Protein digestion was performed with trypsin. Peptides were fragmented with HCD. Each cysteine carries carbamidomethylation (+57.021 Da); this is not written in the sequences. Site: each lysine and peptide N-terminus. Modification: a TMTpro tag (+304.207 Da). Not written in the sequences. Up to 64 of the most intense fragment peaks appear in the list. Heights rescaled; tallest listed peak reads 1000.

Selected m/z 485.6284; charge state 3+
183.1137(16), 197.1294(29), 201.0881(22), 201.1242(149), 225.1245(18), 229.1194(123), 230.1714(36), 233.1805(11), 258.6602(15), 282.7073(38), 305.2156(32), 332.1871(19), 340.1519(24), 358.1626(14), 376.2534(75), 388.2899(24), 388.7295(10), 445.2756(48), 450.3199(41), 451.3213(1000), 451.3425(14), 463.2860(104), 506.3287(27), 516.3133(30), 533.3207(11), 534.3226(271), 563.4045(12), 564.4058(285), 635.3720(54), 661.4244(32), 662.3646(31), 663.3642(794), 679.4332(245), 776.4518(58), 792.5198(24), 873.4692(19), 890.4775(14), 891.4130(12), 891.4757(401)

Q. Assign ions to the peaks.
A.
  201.09 internal-AE
  201.12 internal-LD-CO
  229.12 internal-LD
  282.71 y2²⁺
  305.22 tag ion
  340.15 internal-ELD-H2O
  358.16 internal-ELD
  376.25 b1
  445.28 b2-H2O
  451.32 y1
  463.29 b2
  506.33 a3
  516.31 b3-H2O
  534.32 b3
  564.41 y2
  635.37 a4
  661.42 y3-H2O
  663.36 b4
  679.43 y3
  776.45 b5
  792.52 y4
  873.47 b6-H2O
  891.48 b6

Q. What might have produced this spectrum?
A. ASAELDIK (prob. 0.99)

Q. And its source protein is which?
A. Microtubule-associated protein 1B (Map1b, P14873), residues 1232 to 1239.

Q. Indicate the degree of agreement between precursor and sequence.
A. Error in ppm: -0.3 (calculated m/z 485.6285).

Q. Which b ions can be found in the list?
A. b1, b2, b3, b4, b5 and b6.

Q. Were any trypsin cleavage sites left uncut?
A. No site was missed.